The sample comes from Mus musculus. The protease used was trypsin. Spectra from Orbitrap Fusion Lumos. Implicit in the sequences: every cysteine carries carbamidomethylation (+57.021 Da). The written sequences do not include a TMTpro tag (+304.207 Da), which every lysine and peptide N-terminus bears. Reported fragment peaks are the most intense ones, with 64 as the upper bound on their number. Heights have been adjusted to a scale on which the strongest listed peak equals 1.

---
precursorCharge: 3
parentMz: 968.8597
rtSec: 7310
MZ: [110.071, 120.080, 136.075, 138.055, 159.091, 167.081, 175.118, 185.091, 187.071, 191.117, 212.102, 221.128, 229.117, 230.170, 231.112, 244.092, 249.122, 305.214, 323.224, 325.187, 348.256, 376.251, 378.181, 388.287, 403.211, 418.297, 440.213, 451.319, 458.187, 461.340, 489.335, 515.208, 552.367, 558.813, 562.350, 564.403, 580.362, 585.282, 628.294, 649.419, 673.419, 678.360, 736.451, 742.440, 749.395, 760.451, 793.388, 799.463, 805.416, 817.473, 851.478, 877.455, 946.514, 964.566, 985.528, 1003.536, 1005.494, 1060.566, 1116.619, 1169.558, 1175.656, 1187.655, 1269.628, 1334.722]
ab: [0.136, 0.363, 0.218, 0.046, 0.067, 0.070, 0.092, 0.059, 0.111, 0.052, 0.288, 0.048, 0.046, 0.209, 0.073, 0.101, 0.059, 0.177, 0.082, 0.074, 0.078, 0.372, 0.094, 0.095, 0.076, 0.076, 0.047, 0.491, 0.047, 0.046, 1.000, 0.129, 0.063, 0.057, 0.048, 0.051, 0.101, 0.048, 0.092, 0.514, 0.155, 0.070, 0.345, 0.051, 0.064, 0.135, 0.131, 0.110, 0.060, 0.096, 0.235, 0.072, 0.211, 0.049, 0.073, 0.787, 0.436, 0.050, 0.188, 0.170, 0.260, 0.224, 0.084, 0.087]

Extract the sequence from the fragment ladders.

For the precursor at m/z 968.8597 in charge state 3+, the neutral mass is 2903.557 Da.

The y series is read from the C-terminus and starts from water plus a proton (19.018):
y1 451.319: +432.301 = K(+304.21)
y2 552.367: +101.048 = T
y3 649.419: +97.052 = P
y4 736.451: +87.032 = S
y5 851.478: +115.027 = D
y6 964.566: +113.088 = L/I
y8 1175.656: +211.090 = a gap that could be N + P
From the last y ion to the whole peptide (MH+): 1728.91 = a stretch of undetermined residues

The b ladder begins at 1.007 (a proton) and is read from the N-terminus:
b1 376.251: +375.244 = A with the terminal +304.21
b2 489.335: +113.084 = L/I
b4 673.419: +184.084 = a gap that could be P + S
b5 760.451: +87.032 = S
b6 817.473: +57.022 = G
b7 946.514: +129.041 = E
b8 1003.536: +57.022 = G
b9 1116.619: +113.083 = L/I
b10 1187.655: +71.036 = A
b11 1334.722: +147.067 = F

The complement of y 1175.656 lies 395.19 from b 1334.722: a stretch of undetermined residues

Combined: AL<184.084>SGEGLAF<395.19><211.090>LDSPTK. These steps give only the mass of each gap. L is written for L/I.

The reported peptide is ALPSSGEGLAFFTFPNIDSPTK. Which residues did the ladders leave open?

184.084 Da is PS, whose residues add up to 184.085.
395.19 Da is FTF, whose residues add up to 395.185.
211.090 Da is PN, whose residues add up to 211.096.
Calculated mass 2903.557 Da; observed 2903.557 Da.

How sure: firm, 99%
Labelled peaks: 120.08 is imm(F); 167.08 is internal-PS-H2O; 185.09 is internal-PS; 187.07 is internal-GE; 212.10 is internal-PN; 221.13 is internal-FT-CO; 229.12 is internal-ID; 231.11 is internal-FT-H2O; 244.09 is internal-GEG; 249.12 is internal-FT; 305.21 is whole tag; 325.19 is internal-PNI; 348.26 is a1; 376.25 is b1; 440.21 is internal-PNID; 451.32 is y1; 458.19 is internal-PSSGE; 461.34 is a2; 489.34 is b2; 515.21 is internal-PSSGEG; 552.37 is y2; 649.42 is y3; 673.42 is b4; 736.45 is y4; 742.44 is b5-H2O; 760.45 is b5; 799.46 is b6-H2O; 817.47 is b6; 851.48 is y5; 946.51 is b7; 964.57 is y6; 985.53 is b8-H2O; 1003.54 is b8; 1116.62 is b9; 1175.66 is y8; 1187.66 is b10; 1334.72 is b11